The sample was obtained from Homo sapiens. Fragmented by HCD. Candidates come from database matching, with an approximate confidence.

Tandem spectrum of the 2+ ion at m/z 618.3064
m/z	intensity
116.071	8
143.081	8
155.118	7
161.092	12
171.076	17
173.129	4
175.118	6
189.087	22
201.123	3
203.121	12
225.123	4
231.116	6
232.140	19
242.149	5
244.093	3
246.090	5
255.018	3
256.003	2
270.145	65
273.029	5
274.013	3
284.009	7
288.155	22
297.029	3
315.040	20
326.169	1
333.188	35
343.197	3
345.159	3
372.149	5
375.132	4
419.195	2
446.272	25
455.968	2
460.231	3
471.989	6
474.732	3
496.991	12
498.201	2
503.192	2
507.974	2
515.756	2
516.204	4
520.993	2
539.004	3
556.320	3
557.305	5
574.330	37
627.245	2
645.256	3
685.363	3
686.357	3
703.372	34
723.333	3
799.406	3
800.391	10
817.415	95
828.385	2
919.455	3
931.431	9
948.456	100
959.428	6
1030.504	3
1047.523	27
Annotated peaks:
a2: 161.09
b2-H2O: 171.08
TV-CO internal: 173.13
y1: 175.12
b2: 189.09
TV internal: 201.12
VM-CO internal: 203.12
VM internal: 231.12
y2: 232.14
QI internal: 242.15
NE internal: 244.09
MN internal: 246.09
b3-H2O: 270.15
b3: 288.16
y3: 333.19
QIT internal: 343.20
VMN internal: 345.16
NEQ internal: 372.15
MNE internal: 375.13
b4: 419.20
y4: 446.27
y8(2+): 474.73
MNEQ internal: 503.19
y9-NH3(2+): 515.76
y5-H2O: 556.32
y5-NH3: 557.31
y5: 574.33
b6-NH3: 645.26
y6-H2O: 685.36
y6: 703.37
y7-H2O: 799.41
y7-NH3: 800.39
y7: 817.42
y8-NH3: 931.43
y8: 948.46
y9-NH3: 1030.50
y9: 1047.52
First choice: STVMNEQITGR (prob. 0.99)
Modified residues: none; Matched intensity: 83%; Taxon: Homo sapiens; Order not fixed by the main ion series: S1-T2